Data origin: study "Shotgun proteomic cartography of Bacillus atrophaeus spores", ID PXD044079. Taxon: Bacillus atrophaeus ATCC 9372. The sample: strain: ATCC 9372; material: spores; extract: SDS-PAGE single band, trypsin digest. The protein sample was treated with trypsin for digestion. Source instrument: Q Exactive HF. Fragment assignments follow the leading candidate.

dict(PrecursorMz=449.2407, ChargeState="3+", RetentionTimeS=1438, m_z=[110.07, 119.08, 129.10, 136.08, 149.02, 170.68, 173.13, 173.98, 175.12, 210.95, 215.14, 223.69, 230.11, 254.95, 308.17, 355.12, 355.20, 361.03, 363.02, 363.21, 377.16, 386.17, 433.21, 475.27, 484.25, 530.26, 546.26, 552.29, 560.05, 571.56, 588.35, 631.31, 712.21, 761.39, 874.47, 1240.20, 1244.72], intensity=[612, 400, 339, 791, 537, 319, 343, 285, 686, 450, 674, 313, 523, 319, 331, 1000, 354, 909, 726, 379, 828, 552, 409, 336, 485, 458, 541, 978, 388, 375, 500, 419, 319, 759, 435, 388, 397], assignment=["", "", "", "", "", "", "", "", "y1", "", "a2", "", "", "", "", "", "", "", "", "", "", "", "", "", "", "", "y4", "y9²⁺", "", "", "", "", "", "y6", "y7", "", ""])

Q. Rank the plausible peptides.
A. LETQLSKQENR [99%]